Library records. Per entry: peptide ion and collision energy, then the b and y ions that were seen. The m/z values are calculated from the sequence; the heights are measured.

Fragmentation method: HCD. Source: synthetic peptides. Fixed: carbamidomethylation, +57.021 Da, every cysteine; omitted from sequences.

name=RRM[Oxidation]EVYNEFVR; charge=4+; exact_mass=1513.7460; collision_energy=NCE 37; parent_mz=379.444
mass/charge | Relative intensity | annotation
137.597 | 1 | y2++
157.108 | 6 | b2++
175.119 | 69 | y1
211.132 | 1 | y3++
230.626 | 3 | b3++
274.187 | 100 | y2
295.147 | 72 | b4++
344.682 | 17 | b5++
421.256 | 39 | y3
426.213 | 12 | b6++
460.245 | 2 | b3
483.235 | 20 | b7++
547.756 | 1 | b8++
550.298 | 7 | y4
589.287 | 1 | b4
664.341 | 1 | y5
688.356 | 1 | b5
END

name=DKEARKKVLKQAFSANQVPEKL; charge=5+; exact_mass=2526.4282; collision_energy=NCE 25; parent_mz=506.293
mass/charge | Relative intensity | annotation
132.102 | 2 | y1
243.650 | 11 | y4++
260.197 | 14 | y2
357.213 | 1 | y6++
389.239 | 3 | y3
486.292 | 100 | y4
514.975 | 1 | b13+++
534.830 | 1 | b9++
543.986 | 3 | b14+++
567.665 | 15 | b15+++
585.361 | 5 | y5
605.679 | 50 | b16+++
648.366 | 76 | b17+++
681.388 | 2 | b18+++
771.959 | 2 | b13++
815.475 | 2 | b14++
850.994 | 7 | b15++
908.015 | 8 | b16++
972.045 | 1 | b17++
END

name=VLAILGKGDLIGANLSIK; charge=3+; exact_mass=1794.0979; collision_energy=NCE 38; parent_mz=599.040
mass/charge | Relative intensity | annotation
147.113 | 28 | y1
213.160 | 98 | b2
260.197 | 19 | y2
284.197 | 57 | b3
347.229 | 28 | y3
397.281 | 18 | b4
408.253 | 2 | y8++
460.313 | 11 | y4
510.365 | 4 | b5
574.356 | 16 | y5
614.867 | 13 | y12++
643.377 | 20 | y13++
645.393 | 11 | y6
699.919 | 19 | y14++
702.414 | 100 | y7
756.461 | 8 | y15++
768.461 | 12 | b16++
791.980 | 16 | y16++
815.499 | 29 | y8
867.530 | 15 | b9
928.583 | 13 | y9
980.614 | 10 | b10
1043.609 | 9 | y10
1100.631 | 38 | y11
1228.726 | 3 | y12
1285.747 | 16 | y13
1398.832 | 4 | y14
END

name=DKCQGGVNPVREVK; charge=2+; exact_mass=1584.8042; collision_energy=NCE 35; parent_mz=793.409
mass/charge | Relative intensity | annotation
147.113 | 18 | y1
244.129 | 34 | b2
246.181 | 17 | y2
404.160 | 52 | b3
531.325 | 19 | y4
532.218 | 7 | b4
606.301 | 8 | b11++
670.822 | 26 | b12++
671.848 | 37 | y12++
720.357 | 20 | b13++
727.446 | 62 | y6
735.896 | 31 | y13++
841.489 | 46 | y7
859.373 | 12 | b8
940.557 | 13 | y8
997.579 | 30 | y9
1054.600 | 100 | y10
1182.659 | 55 | y11
1342.690 | 29 | y12
END

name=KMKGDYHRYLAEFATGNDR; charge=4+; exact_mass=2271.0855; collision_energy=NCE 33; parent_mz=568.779
mass/charge | Relative intensity | annotation
175.119 | 51 | y1
231.109 | 3 | y4++
260.143 | 7 | b2
281.633 | 15 | y5++
290.146 | 3 | y2
317.151 | 2 | y6++
388.238 | 3 | b3
393.862 | 2 | b9+++
404.189 | 14 | y3
430.708 | 1 | b7++
431.557 | 4 | b10+++
455.236 | 8 | b11+++
461.210 | 75 | y4
498.250 | 17 | b12+++
508.758 | 3 | b8++
547.267 | 6 | y10++
547.273 | 6 | b13+++
560.286 | 17 | b5
562.258 | 100 | y5
590.290 | 4 | b9++
633.295 | 37 | y6
646.832 | 10 | b10++
682.351 | 20 | b11++
706.849 | 3 | y12++
723.349 | 2 | b6
746.872 | 65 | b12++
780.363 | 8 | y7
820.406 | 19 | b13++
855.925 | 7 | b14++
END

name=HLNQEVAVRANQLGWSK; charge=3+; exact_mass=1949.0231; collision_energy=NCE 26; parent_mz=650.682
mass/charge | Relative intensity | annotation
147.113 | 15 | y1
234.145 | 10 | y2
247.130 | 2 | b4++
251.150 | 45 | b2
477.246 | 5 | y4
622.294 | 5 | b5
664.875 | 10 | y12++
680.858 | 11 | b12++
737.400 | 5 | b13++
765.910 | 11 | b14++
793.426 | 11 | y14++
850.447 | 100 | y15++
858.950 | 12 | b15++
902.466 | 12 | b16++
906.989 | 39 | y16++
END

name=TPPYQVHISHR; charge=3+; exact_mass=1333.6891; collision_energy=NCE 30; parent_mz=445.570
mass/charge | Relative intensity | annotation
175.119 | 16 | y1
199.108 | 16 | b2
312.178 | 2 | y2
325.180 | 4 | y5++
374.714 | 2 | y6++
399.210 | 20 | y3
438.744 | 6 | y7++
512.294 | 19 | y4
520.275 | 24 | y8++
568.802 | 100 | y9++
617.328 | 15 | y10++
649.353 | 28 | y5
748.421 | 18 | y6
876.480 | 14 | y7
1039.543 | 4 | y8
END

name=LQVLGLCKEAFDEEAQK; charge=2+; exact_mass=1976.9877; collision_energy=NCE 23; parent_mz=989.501
mass/charge | Relative intensity | annotation
147.113 | 18 | y1
242.150 | 47 | b2
341.218 | 35 | b3
346.208 | 23 | y3
454.302 | 15 | b4
511.324 | 14 | b5
604.294 | 38 | y5
762.854 | 21 | y13++
784.439 | 16 | b7
816.901 | 20 | b14++
819.396 | 60 | y14++
852.419 | 16 | b15++
868.930 | 100 | y15++
916.448 | 27 | b16++
932.959 | 24 | y16++
937.426 | 32 | y8
1041.576 | 17 | b9
1066.469 | 21 | y9
1194.564 | 21 | y10
1259.682 | 24 | b11
1354.594 | 42 | y11
1374.709 | 49 | b12
1503.751 | 23 | b13
1524.700 | 63 | y13
1632.794 | 19 | b14
1637.784 | 21 | y14
END

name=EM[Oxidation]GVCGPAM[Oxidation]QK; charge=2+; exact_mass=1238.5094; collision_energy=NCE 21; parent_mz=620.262
mass/charge | Relative intensity | annotation
147.113 | 7 | y1
275.171 | 12 | y2
277.085 | 13 | b2
334.107 | 2 | b3
404.178 | 9 | y7++
422.207 | 14 | y3
433.175 | 17 | b4
453.712 | 2 | y8++
482.223 | 10 | y9++
493.244 | 2 | y4
555.741 | 3 | y10++
590.297 | 21 | y5
593.206 | 7 | b5
647.318 | 76 | y6
650.227 | 2 | b6
807.349 | 100 | y7
818.317 | 2 | b8
906.417 | 3 | y8
963.439 | 25 | y9
965.353 | 3 | b9
1093.411 | 2 | b10
END

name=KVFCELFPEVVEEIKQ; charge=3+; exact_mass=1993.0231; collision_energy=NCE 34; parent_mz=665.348
mass/charge | Relative intensity | annotation
147.076 | 77 | y1
228.171 | 4 | b2
268.138 | 1 | b4++
275.171 | 100 | y2
332.660 | 4 | b5++
373.208 | 2 | y6++
375.239 | 8 | b3
388.255 | 34 | y3
389.202 | 3 | b6++
422.742 | 1 | y7++
462.736 | 2 | b7++
487.264 | 2 | y8++
511.262 | 3 | b8++
517.298 | 21 | y4
535.270 | 8 | b4
535.790 | 36 | y9++
575.784 | 2 | b9++
609.324 | 2 | y10++
625.318 | 3 | b10++
646.341 | 49 | y5
664.312 | 41 | b5
665.866 | 2 | y11++
745.409 | 43 | y6
777.396 | 65 | b6
844.477 | 24 | y7
924.465 | 74 | b7
924.484 | 74 | b15++
973.520 | 12 | y8
1070.573 | 21 | y9
1150.560 | 23 | b9
1217.641 | 1 | y10
1249.629 | 6 | b10
END

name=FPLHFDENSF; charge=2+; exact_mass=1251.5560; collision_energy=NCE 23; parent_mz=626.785
mass/charge | Relative intensity | annotation
166.086 | 94 | y1
245.128 | 6 | b2
253.118 | 78 | y2
358.213 | 4 | b3
367.161 | 9 | y3
443.708 | 6 | b7++
495.271 | 15 | b4
500.730 | 47 | b8++
544.246 | 100 | b9++
553.251 | 11 | y9++
611.231 | 2 | y5
642.340 | 13 | b5
757.367 | 18 | b6
886.409 | 28 | b7
895.358 | 5 | y7
1000.452 | 78 | b8
1008.442 | 3 | y8
1087.484 | 67 | b9
1105.495 | 11 | y9
END